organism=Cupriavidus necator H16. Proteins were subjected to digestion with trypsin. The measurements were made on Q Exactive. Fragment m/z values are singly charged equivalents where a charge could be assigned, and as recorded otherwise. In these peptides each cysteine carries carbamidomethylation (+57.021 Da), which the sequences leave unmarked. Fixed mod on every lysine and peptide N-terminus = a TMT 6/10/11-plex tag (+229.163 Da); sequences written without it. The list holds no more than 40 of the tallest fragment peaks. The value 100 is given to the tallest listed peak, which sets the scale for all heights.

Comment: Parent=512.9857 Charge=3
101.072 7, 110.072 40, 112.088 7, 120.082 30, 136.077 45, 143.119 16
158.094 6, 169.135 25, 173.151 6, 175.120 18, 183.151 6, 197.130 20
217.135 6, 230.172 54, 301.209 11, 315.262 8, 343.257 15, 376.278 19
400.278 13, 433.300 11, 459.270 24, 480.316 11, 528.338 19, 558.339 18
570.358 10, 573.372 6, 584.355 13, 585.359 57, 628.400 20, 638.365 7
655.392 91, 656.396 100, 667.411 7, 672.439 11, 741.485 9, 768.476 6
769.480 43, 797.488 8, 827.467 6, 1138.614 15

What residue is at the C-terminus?
Alanine, symbol A.

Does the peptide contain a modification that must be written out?
Nope.

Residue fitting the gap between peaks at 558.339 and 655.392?
For a gap of 97.053, the match is proline (P), with residue mass 97.053.

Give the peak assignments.
m/z 459.270: y_4
m/z 558.339: y_5
m/z 655.392: y_6
m/z 768.476: y_7
m/z 301.209: b_1
m/z 400.278: b_2
m/z 528.338: b_3
m/z 585.359: b_4
m/z 656.396: b_5
m/z 769.480: b_6
m/z 638.365: y_6-17
m/z 628.400: a_5
m/z 741.485: a_6
m/z 169.135: internal-PV-28
m/z 197.130: internal-PV
m/z 101.072: immonium Q
m/z 112.088: immonium R-17
m/z 230.172: whole tag

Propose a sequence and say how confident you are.
AVQGALLPVVNRA - confident

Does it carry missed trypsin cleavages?
Count: 1. Location: after R12.